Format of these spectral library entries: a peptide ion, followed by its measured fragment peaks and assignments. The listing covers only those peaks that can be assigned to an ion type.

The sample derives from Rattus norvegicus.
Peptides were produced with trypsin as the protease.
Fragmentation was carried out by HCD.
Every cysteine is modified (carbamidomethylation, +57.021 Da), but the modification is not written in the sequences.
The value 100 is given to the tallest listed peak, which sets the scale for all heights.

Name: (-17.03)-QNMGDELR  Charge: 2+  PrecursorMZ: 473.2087
101.072 7 Imm-Q
104.053 41 Imm-M
175.120 12 y1
226.083 23 b2
288.205 6 y2
357.123 20 b3
360.671 8 y6++
464.203 4 p-H2O++
571.284 23 y5-H2O
589.295 100 y5
720.333 15 y6
Assignment confidence: fairly confident

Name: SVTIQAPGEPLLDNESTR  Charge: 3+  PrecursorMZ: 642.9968
155.081 13 PG internal
159.113 40 a2
169.098 10 b2-H2O
183.149 40 PL-CO internal
187.108 25 b2
187.144 13 TI-CO internal
211.144 30 PL internal
215.140 14 TI internal
227.176 17 LL internal
270.145 26 b3-H2O
284.124 52 PGE internal
288.156 34 b3
343.197 18 TIQ internal
355.160 16 APGE internal
363.199 13 y3
381.177 14 PGEP internal
383.229 22 b4-H2O
414.233 10 TIQA internal
494.263 10 PGEPL internal
522.770 97 y9++
529.301 13 b5
582.327 18 b6-H2O
600.334 28 b6
606.282 38 y5
664.329 66 y12++
699.847 22 y13++
721.310 100 y6
834.395 91 y7
865.442 10 b9-H2O
883.453 27 b9
947.479 20 y8
1044.535 58 y9
1327.645 15 y12
Assignment confidence: confident

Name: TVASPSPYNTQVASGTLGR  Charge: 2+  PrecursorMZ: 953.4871
159.076 8 AS internal
173.129 27 a2
175.119 2 y1
185.092 8 SP internal
201.124 38 b2
232.141 9 y2
272.126 4 SPS internal
272.160 27 b3
331.197 4 a4
341.182 12 b4-H2O
343.162 5 ASPS internal
345.225 5 y3
359.193 25 b4
445.210 1 PSPY internal
456.245 4 b5
503.294 11 y5
525.269 7 b6-H2O
543.279 10 b6
559.253 3 PSPYN internal
590.327 14 y6
661.364 30 y7
673.346 3 y13-H2O++
673.843 3 y13-NH3++
682.352 48 y13++
716.864 4 y14-H2O++
725.866 5 y14++
760.432 11 y8
765.392 7 y15-H2O++
765.891 7 y15-H2O++ M+1
774.394 100 y15++
785.379 2 b8-H2O
808.901 4 y16-H2O++
809.403 6 y16-NH3++
817.911 43 y16++
844.418 5 y17-H2O++
844.922 8 y17-NH3++
853.429 11 y17++
888.491 9 y9
944.472 8 p-H2O++
989.542 13 y10
1103.577 10 y11
1129.514 1 b11-NH3
1266.641 1 y12
1346.675 1 y13-NH3
1363.695 38 y13
1450.719 9 y14
1547.781 40 y15
Assignment confidence: confident

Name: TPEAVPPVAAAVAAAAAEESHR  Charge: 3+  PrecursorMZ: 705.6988
102.056 2 Imm-E
171.113 5 a2
175.120 3 y1
199.108 7 b2
227.103 4 PE internal
294.181 2 VPP internal
298.139 6 PEA internal
310.140 2 b3-H2O
328.150 6 b3
371.193 2 a4
397.208 5 PEAV internal
399.186 20 b4
436.258 2 PPVAA internal
470.261 10 a5
480.245 6 b5-H2O
498.257 19 b5
528.250 2 y4
657.297 4 y5
760.897 4 y16++
791.429 2 b8
799.370 13 y7
809.421 100 y17++
858.952 5 y18++
862.471 4 b9
870.407 12 y8
941.443 12 y9
1004.544 5 b11
1012.481 15 y10
1111.549 4 y11
1182.578 2 y12
Assignment confidence: fairly confident